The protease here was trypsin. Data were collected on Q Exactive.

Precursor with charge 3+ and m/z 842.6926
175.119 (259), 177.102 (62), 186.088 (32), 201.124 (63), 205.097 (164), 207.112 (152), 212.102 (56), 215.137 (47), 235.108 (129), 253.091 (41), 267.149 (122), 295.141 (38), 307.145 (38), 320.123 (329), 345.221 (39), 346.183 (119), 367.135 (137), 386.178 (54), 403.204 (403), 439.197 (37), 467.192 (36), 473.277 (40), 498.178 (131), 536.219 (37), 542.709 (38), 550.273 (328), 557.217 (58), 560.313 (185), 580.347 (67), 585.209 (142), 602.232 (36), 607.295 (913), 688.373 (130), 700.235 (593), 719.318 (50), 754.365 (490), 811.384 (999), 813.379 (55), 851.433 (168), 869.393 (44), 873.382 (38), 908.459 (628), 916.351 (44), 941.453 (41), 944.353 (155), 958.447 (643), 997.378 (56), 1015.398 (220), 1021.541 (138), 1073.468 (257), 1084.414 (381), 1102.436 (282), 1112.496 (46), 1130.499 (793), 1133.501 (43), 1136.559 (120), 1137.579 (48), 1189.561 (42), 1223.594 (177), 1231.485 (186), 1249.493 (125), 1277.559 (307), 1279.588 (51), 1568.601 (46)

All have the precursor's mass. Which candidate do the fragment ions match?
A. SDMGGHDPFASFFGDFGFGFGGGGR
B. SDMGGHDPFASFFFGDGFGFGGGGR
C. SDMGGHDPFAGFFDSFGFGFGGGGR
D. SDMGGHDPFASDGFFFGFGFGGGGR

A, sequence SDMGGHDPFASFFGDFGFGFGGGGR.

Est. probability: 99%
Annotation: 175.119 y_1, 346.183 y_4, 403.204 y_5, 550.273 y_6, 607.295 y_7, 754.365 y_8, 811.384 y_9, 958.447 y_10, 1073.468 y_11, 1130.499 y_12, 1277.559 y_13, 585.209 b_6, 700.235 b_7, 944.353 b_9, 1015.398 b_10, 1102.436 b_11, 1249.493 b_12, 1568.601 b_15, 386.178 y_5-17, 1112.496 y_12-18, 997.378 b_10-18, 1084.414 b_11-18, 542.709 b_11-18^2+, 1231.485 b_12-18, 557.217 a_6, 177.102 int. FG-28, 205.097 int. FG, 207.112 int. SF-28, 235.108 int. SF, 253.091 int. HD, 320.123 int. FGD, 367.135 int. GGHD, 439.197 int. SFFG, 467.192 int. FFGD